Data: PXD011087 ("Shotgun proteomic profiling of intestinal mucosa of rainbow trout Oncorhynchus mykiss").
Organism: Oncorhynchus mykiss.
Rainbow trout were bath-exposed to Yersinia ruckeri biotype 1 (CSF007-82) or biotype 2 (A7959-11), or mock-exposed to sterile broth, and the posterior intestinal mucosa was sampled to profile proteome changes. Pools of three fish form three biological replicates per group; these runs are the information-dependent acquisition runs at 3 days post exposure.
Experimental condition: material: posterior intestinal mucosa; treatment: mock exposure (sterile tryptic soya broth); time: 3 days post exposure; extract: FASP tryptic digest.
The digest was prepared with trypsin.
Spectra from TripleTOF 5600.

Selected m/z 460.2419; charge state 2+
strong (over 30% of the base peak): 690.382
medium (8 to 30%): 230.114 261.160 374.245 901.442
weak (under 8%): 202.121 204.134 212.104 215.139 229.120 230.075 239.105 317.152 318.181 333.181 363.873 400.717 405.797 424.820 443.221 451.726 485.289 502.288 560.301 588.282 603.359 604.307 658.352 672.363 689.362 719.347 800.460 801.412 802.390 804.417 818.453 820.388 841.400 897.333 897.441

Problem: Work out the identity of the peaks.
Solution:
- a2, 202.121
- y2, 204.134
- b2-18, 212.104
- b2, 230.114
- y3, 261.160
- b3, 317.152
- y4, 374.245
- y8-18^2+, 400.717
- precursor-17^2+, 451.726
- y5, 502.288
- y6, 603.359
- y7-18, 672.363
- y7, 690.382
- y8-17, 801.412
- y8, 818.453

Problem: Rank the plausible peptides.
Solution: TQSTQIGGK
Assignment confidence: very likely, 90%

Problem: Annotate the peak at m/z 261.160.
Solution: The signal at m/z 261.160 corresponds to y3, namely the last 3 residues (GGK), charge 1+.

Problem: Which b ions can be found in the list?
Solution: b2 and b3.